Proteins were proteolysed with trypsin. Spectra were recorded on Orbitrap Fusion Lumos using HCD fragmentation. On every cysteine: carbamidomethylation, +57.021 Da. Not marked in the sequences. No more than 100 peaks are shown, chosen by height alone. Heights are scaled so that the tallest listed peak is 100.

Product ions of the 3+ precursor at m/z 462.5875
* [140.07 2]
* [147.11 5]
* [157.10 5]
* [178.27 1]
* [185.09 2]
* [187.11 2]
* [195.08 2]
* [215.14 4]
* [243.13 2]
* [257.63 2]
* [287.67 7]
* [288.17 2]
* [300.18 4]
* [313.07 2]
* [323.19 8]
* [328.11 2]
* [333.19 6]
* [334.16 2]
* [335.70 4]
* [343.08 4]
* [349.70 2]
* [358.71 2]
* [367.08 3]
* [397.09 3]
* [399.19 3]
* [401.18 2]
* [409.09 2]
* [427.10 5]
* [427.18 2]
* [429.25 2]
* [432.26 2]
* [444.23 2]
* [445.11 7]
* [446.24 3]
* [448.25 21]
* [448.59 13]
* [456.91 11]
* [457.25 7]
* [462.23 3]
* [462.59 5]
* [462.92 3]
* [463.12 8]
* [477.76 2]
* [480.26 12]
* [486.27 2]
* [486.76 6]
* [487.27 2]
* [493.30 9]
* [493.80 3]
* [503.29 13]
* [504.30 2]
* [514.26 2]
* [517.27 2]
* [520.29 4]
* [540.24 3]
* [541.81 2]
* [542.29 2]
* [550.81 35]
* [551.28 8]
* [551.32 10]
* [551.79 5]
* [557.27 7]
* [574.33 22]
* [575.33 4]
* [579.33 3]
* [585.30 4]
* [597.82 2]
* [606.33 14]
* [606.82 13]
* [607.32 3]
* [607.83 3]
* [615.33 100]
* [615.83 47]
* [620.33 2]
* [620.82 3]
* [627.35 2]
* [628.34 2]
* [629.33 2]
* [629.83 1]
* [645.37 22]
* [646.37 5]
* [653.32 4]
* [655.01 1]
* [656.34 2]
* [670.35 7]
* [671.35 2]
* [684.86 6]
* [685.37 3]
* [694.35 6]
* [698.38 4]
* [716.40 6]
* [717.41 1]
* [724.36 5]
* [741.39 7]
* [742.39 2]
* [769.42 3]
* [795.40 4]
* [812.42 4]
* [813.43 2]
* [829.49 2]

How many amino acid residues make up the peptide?
Residue count: 12.

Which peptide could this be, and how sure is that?
[+43.0058]-LEDRLAAAAREK
P(correct): 90%
Other possibilities: none close

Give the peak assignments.
y1 147.11 | b1 157.10 | y5^2 287.67 | y5^2+i 288.17 | y6^2 323.19 | y7^2 358.71 | internal EDR 401.18 | y3 432.26 | precursor-NH3^3 456.91 | precursor-NH3^3+i 457.25 | precursor^3 462.59 | precursor^3+i 462.92 | y4-NH3 486.27 | y9^2 493.30 | y9^2+i 493.80 | y4 503.29 | y4+i 504.30 | internal EDRL 514.26 | b4-NH3 540.24 | y10-H2O^2 541.81 | y10^2 550.81 | y10^2+i 551.32 | b4 557.27 | y5 574.33 | y5+i 575.33 | y11-H2O^2 606.33 | y11-H2O^2+i 606.82 | y11-H2O^2+2i 607.32 | y11-H2O^2+3i 607.83 | y11^2 615.33 | y11^2+i 615.83 | b11^2 620.33 | y6-NH3 628.34 | y6 645.37 | y6+i 646.37 | b5-NH3 653.32 | b5 670.35 | b5+i 671.35 | y7 716.40 | y7+i 717.41 | b6-NH3 724.36 | b6 741.39 | b6+i 742.39 | b7-NH3 795.40 | b7 812.42 | b7+i 813.43 | y8 829.49